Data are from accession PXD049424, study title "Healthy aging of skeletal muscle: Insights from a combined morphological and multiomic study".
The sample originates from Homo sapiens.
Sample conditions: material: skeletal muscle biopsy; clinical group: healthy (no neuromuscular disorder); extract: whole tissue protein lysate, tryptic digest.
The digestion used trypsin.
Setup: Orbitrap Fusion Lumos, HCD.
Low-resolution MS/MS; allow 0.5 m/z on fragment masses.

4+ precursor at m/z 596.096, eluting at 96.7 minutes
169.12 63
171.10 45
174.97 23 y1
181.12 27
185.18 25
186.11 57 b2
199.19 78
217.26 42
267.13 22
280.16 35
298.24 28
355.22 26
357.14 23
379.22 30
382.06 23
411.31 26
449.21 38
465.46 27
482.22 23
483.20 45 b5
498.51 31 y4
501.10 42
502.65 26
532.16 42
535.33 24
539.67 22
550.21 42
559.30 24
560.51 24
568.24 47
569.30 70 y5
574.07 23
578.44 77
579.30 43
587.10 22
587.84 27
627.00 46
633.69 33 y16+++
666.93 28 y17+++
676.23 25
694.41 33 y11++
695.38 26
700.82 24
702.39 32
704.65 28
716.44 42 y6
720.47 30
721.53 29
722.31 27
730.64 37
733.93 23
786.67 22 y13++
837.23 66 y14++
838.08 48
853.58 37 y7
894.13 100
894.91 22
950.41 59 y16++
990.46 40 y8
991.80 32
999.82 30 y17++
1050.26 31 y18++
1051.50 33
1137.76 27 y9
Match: GQPTVLLTLAHIFHHFAPLLR
Assignment confidence: 0.99
Modifications: none
Formula: C114H177N31O25
Theoretical neutral mass: 2380.3532 Da
Share of listed intensity explained: 29%
Cleavages seen: 14 of 20
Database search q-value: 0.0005
Taxon: Homo sapiens
Observed mass: 2380.355 Da
Order not fixed by the main ion series: G1-Q2, L9-A10, H11-I12, P18-L20